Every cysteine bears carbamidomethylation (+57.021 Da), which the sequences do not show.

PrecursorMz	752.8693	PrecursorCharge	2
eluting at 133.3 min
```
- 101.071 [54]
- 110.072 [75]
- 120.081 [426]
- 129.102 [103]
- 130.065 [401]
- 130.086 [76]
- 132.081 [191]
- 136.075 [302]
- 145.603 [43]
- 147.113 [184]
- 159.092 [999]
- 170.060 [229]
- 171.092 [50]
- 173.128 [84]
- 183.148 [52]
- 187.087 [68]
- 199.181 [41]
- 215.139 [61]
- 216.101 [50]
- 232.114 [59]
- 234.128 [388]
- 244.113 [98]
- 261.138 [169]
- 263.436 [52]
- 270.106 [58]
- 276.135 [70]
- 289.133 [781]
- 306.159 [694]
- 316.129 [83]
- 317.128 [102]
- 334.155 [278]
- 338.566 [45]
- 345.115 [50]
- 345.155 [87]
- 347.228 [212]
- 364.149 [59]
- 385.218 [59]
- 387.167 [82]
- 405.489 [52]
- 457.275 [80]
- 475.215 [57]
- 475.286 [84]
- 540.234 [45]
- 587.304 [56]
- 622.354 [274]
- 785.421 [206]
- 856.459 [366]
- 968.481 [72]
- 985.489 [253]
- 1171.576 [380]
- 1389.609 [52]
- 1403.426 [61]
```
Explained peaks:
147.11,y1+ +K
347.23,y3+ +SI
475.29,y4+ +Q
622.35,y5+ +F
785.42,y6+ +Y
856.46,y7+ +A
985.49,y8+ +E
1171.58,y9+ +W
334.16,b2+ +WF
129.10,y1-H2O+
130.09,y1-NH3+
457.28,y4-H2O+
306.16,a2+
276.14,internal FQ
316.13,internal WE
364.15,internal EAY
387.17,internal WEA
101.07,imm Q
120.08,imm F
136.08,imm Y
159.09,imm W
Candidate: WFWEAYFQSIK (confidence 0.99)
Elemental formula: C77H97N15O17
Theoretical neutral mass: 1503.7187 Da
Precursor mass error: +3.6 ppm
Explained intensity: 59%
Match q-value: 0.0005
Precursor neutral mass: 1503.724 Da
Residues whose order the peaks leave open: W1-F2, S9-I10

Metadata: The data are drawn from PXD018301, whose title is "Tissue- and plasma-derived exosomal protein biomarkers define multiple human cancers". The study's record names Homo sapiens and Mus musculus. The sample: material: exosomes from cell culture supernatant; extract: sequential ultracentrifugation, tryptic digest. The digestion used trypsin. Which fragmentation method? HCD.